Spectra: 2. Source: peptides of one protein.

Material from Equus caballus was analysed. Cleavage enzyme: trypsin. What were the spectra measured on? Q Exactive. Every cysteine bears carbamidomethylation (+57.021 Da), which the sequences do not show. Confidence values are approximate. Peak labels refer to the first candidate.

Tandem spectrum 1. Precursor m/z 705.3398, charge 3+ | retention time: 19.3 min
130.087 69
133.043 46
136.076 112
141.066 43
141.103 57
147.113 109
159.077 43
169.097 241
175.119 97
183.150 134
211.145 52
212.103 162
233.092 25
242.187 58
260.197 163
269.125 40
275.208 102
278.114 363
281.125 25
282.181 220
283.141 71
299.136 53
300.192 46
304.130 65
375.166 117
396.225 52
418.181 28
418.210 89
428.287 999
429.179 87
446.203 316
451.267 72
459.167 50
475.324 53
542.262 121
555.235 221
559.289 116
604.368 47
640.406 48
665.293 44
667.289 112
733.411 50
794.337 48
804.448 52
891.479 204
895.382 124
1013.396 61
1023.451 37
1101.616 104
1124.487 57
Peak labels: 147.11 (y1); 275.21 (y2); 475.32 (y4); 604.37 (y5); 733.41 (y6); 804.45 (y7); 891.48 (y8); 1101.62 (y10); 418.18 (b3); 555.24 (b4); 1013.40 (b8); 130.09 (y1-NH3); 133.04 (imm. C(cam))
First choice: KCEHPNSCPLSAEESIKK
Confidence in the match: secure

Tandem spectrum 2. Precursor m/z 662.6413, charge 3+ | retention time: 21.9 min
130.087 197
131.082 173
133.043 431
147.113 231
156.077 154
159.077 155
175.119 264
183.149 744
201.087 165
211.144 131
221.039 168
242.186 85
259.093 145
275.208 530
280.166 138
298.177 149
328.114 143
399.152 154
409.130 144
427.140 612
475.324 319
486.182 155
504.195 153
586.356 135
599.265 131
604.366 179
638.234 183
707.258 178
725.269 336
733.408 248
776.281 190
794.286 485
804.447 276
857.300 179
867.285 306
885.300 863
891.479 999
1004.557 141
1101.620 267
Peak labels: 147.11 (y1); 275.21 (y2); 475.32 (y4); 604.37 (y5); 733.41 (y6); 804.45 (y7); 891.48 (y8); 1004.56 (y9); 1101.62 (y10); 427.14 (b3); 638.23 (b5); 725.27 (b6); 885.30 (b7); 130.09 (y1-NH3); 586.36 (y5-H2O); 409.13 (b3-H2O); 707.26 (b6-H2O); 867.29 (b7-H2O); 133.04 (a1); 857.30 (a7); 131.08 (int(SA-CO)); 159.08 (int(SA)); 183.15 (int(PL-CO)); 201.09 (int(AE)); 211.14 (int(PL)); 242.19 (int(IK)); 259.09 (int(EE)); 280.17 (int(PLS-H2O)); 298.18 (int(PLS))
First choice: CEHPNSCPLSAEESIKK
Confidence in the match: secure

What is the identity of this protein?
Integrin beta-like protein 1 (ITGBL1, A0A9L0SZM1).

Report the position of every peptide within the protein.
KCEHPNSCPLSAEESIKK (309-326), CEHPNSCPLSAEESIKK (310-326).

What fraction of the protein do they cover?
Covered: 18 of 494 residues = 4%.